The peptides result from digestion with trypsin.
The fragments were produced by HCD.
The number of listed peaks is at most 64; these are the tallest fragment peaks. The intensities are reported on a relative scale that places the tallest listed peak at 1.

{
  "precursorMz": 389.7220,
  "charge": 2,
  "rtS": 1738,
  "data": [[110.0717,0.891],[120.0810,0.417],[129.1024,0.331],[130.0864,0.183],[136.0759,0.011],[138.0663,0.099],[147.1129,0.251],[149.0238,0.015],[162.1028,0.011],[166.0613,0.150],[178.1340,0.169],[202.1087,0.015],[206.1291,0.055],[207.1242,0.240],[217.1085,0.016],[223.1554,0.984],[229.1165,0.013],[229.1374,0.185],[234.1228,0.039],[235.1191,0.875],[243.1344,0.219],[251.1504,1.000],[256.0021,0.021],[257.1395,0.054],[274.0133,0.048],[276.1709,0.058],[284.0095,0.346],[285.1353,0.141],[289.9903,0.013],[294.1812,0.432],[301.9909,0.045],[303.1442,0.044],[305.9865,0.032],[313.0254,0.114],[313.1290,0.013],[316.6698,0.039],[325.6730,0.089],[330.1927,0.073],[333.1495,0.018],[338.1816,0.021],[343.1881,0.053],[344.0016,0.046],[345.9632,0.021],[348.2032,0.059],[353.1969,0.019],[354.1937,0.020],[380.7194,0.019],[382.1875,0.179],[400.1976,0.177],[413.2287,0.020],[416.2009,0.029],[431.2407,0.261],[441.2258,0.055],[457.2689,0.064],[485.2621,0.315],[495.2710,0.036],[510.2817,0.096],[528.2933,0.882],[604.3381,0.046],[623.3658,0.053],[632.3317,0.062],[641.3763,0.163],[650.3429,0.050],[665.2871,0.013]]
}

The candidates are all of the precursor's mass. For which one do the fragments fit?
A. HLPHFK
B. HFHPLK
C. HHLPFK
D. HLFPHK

A fits best. How many b and y ions match? 11 for A, 5 for B, 7 for C and 7 for D.

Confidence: 0.98
Fragment ions: 110.0717 = H immonium, 120.0810 = F immonium, 129.1024 = y1-H2O, 130.0864 = y1-NH3, 147.1129 = y1, 207.1242 = internal PH-CO, 223.1554 = a2, 235.1191 = internal PH, 243.1344 = b4 2+, 251.1504 = b2, 257.1395 = internal HF-CO, 276.1709 = y2-H2O, 285.1353 = internal HF, 294.1812 = y2, 316.6698 = b5 2+, 330.1927 = b3-H2O, 348.2032 = b3, 380.7194 = p-H2O 2+, 382.1875 = internal PHF, 413.2287 = y3-H2O, 431.2407 = y3, 457.2689 = a4, 485.2621 = b4, 495.2710 = internal LPHF, 510.2817 = y4-H2O, 528.2933 = y4, 604.3381 = a5, 632.3317 = b5, 641.3763 = y5